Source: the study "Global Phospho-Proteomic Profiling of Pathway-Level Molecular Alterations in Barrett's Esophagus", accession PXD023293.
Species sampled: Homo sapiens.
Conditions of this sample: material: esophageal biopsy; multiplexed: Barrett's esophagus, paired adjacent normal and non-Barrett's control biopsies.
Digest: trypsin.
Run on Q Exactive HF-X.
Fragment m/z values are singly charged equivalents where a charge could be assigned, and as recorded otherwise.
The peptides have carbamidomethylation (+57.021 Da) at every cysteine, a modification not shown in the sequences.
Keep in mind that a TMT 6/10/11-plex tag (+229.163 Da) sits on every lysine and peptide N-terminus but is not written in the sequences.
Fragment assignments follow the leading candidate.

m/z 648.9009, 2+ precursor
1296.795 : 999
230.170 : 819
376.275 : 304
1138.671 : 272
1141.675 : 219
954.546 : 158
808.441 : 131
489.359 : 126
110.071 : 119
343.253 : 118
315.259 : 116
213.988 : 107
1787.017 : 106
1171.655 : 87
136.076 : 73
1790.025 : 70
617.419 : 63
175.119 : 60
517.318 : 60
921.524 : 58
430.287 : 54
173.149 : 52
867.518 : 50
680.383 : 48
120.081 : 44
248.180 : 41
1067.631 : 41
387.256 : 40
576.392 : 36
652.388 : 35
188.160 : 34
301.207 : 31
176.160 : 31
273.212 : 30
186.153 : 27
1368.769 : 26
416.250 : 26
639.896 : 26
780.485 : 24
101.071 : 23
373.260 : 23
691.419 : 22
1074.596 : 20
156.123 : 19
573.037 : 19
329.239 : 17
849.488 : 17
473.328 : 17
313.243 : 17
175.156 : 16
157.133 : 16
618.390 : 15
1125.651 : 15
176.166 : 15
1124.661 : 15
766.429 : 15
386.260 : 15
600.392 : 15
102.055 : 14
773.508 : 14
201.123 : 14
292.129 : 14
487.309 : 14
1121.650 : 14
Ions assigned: y1 (376.275) | y2 (489.359) | y3 (617.419) | y4 (780.485) | y5 (867.518) | y6 (954.546) | b1 (343.253) | b2 (430.287) | b3 (517.318) | b4 (680.383) | b5 (808.441) | b6 (921.524) | y3-NH3 (600.392) | a1 (315.259) | a4 (652.388) | parent-H2O^2+ (639.896) | parent (1296.795) | immonium Q (101.071) | immonium Y (136.076) | tag ion (230.170)
Call: ISSYQLK 99%
Mods: only the fixed ones
Theoretical neutral mass: 1295.7855 Da
Matched intensity: 64%
Bonds covered: 6 of 6
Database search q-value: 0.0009
Order taken from the database: none